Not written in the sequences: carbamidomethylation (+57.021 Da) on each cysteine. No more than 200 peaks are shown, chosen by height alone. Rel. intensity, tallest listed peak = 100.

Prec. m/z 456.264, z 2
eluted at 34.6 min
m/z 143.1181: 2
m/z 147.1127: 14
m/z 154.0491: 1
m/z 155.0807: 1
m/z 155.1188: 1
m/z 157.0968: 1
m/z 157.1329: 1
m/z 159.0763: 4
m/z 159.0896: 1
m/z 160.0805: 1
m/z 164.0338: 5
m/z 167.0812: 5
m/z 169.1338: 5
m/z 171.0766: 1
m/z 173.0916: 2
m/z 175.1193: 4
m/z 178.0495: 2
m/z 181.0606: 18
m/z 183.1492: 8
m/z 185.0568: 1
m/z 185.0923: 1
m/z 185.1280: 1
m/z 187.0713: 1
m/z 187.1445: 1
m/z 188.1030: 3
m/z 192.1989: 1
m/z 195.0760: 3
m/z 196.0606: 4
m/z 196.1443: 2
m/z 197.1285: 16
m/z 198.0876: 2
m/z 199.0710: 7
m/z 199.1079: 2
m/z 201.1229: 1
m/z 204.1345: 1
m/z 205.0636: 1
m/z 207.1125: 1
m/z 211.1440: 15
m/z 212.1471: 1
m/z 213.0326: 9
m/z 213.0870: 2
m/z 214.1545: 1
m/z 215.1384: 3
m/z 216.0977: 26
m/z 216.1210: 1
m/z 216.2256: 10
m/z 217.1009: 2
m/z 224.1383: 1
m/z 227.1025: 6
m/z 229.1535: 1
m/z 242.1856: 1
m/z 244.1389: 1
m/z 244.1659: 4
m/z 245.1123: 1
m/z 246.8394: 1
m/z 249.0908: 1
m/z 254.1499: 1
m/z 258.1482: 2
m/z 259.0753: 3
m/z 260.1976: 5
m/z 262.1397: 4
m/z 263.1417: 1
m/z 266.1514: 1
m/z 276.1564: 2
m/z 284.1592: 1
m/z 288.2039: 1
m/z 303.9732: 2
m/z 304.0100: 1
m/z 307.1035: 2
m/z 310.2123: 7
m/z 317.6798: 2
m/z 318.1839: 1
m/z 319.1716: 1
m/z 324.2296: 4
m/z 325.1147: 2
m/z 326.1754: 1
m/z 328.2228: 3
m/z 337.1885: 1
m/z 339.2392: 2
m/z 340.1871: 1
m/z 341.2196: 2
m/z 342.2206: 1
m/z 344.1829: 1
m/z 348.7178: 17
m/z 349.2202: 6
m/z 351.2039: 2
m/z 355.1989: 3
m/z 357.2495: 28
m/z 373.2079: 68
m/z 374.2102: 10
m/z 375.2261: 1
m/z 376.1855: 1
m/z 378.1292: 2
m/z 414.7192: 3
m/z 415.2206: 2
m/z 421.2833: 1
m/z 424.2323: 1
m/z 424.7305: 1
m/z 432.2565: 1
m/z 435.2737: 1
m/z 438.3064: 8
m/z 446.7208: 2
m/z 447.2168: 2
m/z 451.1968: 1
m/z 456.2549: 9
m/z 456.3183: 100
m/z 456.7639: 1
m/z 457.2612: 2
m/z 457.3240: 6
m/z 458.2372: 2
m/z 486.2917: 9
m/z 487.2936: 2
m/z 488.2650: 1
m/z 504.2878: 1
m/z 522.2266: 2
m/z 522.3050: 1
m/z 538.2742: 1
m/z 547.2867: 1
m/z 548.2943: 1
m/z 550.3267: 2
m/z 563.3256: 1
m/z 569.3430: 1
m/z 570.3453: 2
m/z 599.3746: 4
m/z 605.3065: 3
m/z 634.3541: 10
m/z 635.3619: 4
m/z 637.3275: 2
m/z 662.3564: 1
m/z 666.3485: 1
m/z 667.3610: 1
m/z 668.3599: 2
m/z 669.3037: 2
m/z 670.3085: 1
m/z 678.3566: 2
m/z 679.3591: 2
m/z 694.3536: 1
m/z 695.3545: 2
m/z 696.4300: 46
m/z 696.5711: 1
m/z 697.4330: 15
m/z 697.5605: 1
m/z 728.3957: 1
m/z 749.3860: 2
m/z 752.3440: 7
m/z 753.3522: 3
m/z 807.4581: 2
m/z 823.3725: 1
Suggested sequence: SQPLIPEK, very strong
Formula: C41H70N10O13
Bonds covered: 6 of 7
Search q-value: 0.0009
Taxon: Bos taurus
Precursor neutral mass: 910.513 Da
Residues the ladder does not order: S1-Q2
Fragment annotation:
y3 373.2079
y6 696.4300
b2 216.0977
y6(2+) 348.7178
int PL 211.1440
y6+i 697.4330
y1 147.1127
y3+i 374.2102
y4 486.2917
int PL-CO 183.1492
b2-NH3 199.0710
y6(2+)+i 349.2202
int PE 227.1025
int PLI 324.2296
y5 599.3746
y3-H2O 355.1989
a2 188.1030
b2-H2O 198.0876
y2 276.1564
b2+i 217.1009
int PE-CO 199.1079
y4+i 487.2936
y7-NH3 807.4581
int PLIPE 550.3267
int IPE 340.1871
int PLIP 421.2833
int PL+i 212.1471

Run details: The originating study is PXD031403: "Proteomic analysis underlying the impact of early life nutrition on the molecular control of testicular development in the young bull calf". The sample analysed here came from Bos taurus. Conditions of this sample: material: testes parenchyma. Enzymatic digestion was performed using trypsin. The fragmentation method was HCD, and the measurements were made on Q Exactive.